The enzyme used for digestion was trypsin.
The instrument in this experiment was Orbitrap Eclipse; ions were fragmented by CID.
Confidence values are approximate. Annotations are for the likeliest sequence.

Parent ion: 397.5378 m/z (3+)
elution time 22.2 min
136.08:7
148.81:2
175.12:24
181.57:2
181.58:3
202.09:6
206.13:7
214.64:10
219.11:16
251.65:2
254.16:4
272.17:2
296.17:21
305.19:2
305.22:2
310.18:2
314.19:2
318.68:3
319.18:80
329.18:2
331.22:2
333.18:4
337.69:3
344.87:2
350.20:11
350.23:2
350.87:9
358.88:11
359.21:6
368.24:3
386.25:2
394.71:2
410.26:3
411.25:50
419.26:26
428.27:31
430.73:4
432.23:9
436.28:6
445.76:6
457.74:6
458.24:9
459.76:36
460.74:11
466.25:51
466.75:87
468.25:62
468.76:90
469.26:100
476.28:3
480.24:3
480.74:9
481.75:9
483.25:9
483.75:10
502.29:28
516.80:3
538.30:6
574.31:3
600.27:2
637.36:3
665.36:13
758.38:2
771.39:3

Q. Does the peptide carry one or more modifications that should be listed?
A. Yes, it carries a TMTpro tag on the N-terminus and phosphorylation on T3.

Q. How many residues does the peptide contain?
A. 7 residues.

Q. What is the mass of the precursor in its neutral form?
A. 1189.592 Da, where the mass equals 3 times (m/z − 1.00728).

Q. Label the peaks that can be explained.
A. 411.25 = y3-NH3; 459.76 = b6-H3PO4++; 428.27 = y3; 502.29 = b3-H3PO4; 419.26 = b2; 175.12 = y1; 296.17 = y4++; 665.36 = b4-H3PO4; 214.64 = y3++; 136.08 = imm. Y; 206.13 = y3-NH3++; 337.69 = y5-H3PO4++; 574.31 = y4-NH3; 410.26 = y3-H2O; 314.19 = y2-NH3; 331.22 = y2; 600.27 = b3; 305.22 = intact tag

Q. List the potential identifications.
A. [+304.2071]-GGT[+79.9663]YPRR
Reliability: 99%

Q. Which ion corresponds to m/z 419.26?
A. The ion b2 accounts for m/z 419.26: the first 2 residues (GG), charge 1+.

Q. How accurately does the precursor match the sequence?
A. We calculate m/z 397.5383, so the error is -1.2 ppm.

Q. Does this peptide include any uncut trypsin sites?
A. Missed cleavage count: 1; located after R6.

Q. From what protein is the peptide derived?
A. Mitogen-activated protein kinase kinase kinase 2 (Map3k2, Q61083), residues 261 to 267 (other genes whose proteins hold it: 1).